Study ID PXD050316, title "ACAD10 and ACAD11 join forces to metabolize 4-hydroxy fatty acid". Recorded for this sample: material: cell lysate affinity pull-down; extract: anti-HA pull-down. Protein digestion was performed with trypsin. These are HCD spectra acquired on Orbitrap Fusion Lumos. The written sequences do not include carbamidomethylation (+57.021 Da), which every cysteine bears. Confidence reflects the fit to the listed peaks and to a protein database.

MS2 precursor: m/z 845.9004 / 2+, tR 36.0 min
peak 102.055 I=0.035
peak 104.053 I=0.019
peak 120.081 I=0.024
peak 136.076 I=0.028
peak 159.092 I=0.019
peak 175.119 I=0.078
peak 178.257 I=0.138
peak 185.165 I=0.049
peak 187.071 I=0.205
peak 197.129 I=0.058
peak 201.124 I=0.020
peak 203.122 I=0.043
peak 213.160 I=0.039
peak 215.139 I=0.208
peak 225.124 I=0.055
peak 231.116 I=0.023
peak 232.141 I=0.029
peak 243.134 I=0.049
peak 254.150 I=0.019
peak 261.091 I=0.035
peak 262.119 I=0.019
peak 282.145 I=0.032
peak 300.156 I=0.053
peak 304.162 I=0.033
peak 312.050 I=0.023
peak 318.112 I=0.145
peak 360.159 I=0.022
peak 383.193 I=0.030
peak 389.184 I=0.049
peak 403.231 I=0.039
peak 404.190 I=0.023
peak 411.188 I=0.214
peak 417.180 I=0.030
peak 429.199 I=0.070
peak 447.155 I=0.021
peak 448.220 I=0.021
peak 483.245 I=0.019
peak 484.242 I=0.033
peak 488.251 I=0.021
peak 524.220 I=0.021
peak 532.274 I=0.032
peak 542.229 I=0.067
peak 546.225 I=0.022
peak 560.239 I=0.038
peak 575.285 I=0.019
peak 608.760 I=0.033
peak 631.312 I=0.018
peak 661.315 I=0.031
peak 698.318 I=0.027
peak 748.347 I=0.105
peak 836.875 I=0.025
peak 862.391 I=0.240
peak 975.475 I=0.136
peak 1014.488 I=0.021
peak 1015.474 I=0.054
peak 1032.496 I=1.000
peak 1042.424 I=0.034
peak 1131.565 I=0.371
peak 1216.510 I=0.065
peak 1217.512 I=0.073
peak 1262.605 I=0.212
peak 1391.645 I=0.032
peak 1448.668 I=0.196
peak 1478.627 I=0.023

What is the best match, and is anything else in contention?
EIGEMVGLNSEEVER - 99%

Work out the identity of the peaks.
102.055 a(1) | 104.053 imm(M) | 175.119 y(1) | 187.071 int. GE | 203.122 int. MV-28 | 215.139 a(2) | 225.124 b(2)-18 | 231.116 int. MV | 243.134 b(2) | 261.091 int. EM | 282.145 b(3)-18 | 300.156 b(3) | 304.162 y(2) | 318.112 int. GEM | 360.159 int. EMV | 403.231 y(3) | 411.188 b(4)-18 | 417.180 int. GEMV | 429.199 b(4) | 532.274 y(4) | 542.229 b(5)-18 | 560.239 b(5) | 661.315 y(5) | 698.318 b(7)-18 | 748.347 y(6) | 862.391 y(7) | 975.475 y(8) | 1014.488 y(9)-18 | 1015.474 y(9)-17 | 1032.496 y(9) | 1131.565 y(10) | 1262.605 y(11) | 1391.645 y(12) | 1448.668 y(13)

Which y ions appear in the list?
y1, y2, y3, y4, y5, y6, y7, y8, y9, y10, y11, y12 and y13.